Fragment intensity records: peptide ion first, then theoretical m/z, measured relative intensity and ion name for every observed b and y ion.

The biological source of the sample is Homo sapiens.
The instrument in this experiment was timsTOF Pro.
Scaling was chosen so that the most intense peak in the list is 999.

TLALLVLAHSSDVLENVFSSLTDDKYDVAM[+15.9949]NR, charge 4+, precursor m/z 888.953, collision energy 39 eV
[361.169, 654] y_6++
[512.344, 507] b_5
[660.880, 874] b_13++
[672.298, 999] y_11++
[721.330, 455] y_6
[728.840, 676] y_12++
[815.872, 683] y_14++
[889.407, 624] y_15++
[995.962, 588] y_17++
[1012.488, 573] y_8
[1106.657, 316] b_11
[1320.752, 551] b_13
[1335.205, 66] b_25++
[1562.879, 66] b_15

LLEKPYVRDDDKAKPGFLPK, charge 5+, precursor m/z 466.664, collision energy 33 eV
[244.166, 610] y_2
[357.250, 957] y_3
[504.318, 999] y_4
[550.827, 967] y_10++
[561.340, 883] y_5
[658.392, 610] y_6
[786.487, 589] y_7

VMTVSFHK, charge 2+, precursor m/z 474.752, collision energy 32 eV
[284.172, 663] y_2
[431.240, 999] y_3
[518.264, 567] b_5
[518.272, 403] y_4
[617.341, 410] y_5
[718.388, 611] y_6
[849.429, 515] y_7

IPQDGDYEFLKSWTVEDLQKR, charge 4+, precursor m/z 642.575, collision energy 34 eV
[272.682, 776] y_4++
[330.195, 69] y_5++
[394.717, 715] y_6++
[431.272, 876] y_3
[444.251, 999] y_7++
[511.251, 315] b_5
[544.357, 177] y_4
[626.278, 384] b_6
[631.330, 661] y_10++
[659.383, 692] y_5
[695.378, 546] y_11++
[697.335, 184] b_12++
[788.426, 807] y_6
[887.495, 500] y_7
[889.975, 653] y_14++
[918.384, 192] b_8
[988.542, 469] y_8
[1012.468, 530] b_17++
[1065.452, 423] b_9
[1115.045, 669] y_18++
[1174.621, 522] y_9
[1179.074, 630] y_19++

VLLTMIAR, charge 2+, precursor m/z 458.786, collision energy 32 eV
[359.240, 607] y_3
[490.281, 260] y_4
[591.328, 982] y_5
[704.412, 999] y_6
[817.496, 265] y_7